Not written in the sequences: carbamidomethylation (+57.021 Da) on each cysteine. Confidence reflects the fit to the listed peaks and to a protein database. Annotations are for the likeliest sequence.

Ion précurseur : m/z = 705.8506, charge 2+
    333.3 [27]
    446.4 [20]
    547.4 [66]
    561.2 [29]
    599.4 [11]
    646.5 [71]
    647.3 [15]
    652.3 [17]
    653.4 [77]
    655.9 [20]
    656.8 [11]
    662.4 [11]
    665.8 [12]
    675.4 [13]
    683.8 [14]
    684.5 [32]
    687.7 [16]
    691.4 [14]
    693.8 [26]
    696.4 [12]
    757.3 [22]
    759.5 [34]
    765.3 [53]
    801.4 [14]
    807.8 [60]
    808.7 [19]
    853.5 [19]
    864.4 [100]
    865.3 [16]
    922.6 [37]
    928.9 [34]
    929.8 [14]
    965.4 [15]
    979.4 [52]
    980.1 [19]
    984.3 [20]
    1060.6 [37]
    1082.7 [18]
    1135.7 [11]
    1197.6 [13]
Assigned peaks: {"y(3) +GEK": 333.3, "y(4) +L": 446.4, "y(5) +T": 547.4, "y(6) +V": 646.5, "y(7) +I": 759.5, "y(8) +Y": 922.6, "y(9) +C": 1082.7, "y(10) +D": 1197.6, "y(10)++": 599.4, "y(11)++ +I": 655.9, "b(5)": 652.3, "b(6) +I": 765.3, "b(7) +V": 864.4, "b(8) +T": 965.4, "b(10) +LG": 1135.7, "b(9)-H2O": 1060.6, "y(6) M+1": 647.3, "b(7) M+1": 865.3}
Plausible peptides:
1) [Carbamyl]-GIDCYIVTLGEK, very likely, 85%
PTMs: carbamylation on the N-terminus; Chemical formula: C61H99N15O21S; Mass error: +0.4 ppm; Explained intensity: 52%; Bond coverage: 10 of 11; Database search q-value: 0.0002; Protein: Histidine--tRNA ligase (hisS, O32039); Location: 329-340; Order not fixed by the main ion series: E11-K12

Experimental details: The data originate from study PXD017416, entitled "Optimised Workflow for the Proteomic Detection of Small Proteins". Sample from Bacillus subtilis subsp. subtilis str. 168. Recorded for this sample: strain: 168 trp+; material: cells; extract: Lys-C digest; method: LTQ Orbitrap Elite, CID. The fragmentation method was CID. The fragment scans are low resolution (about ±0.5 m/z).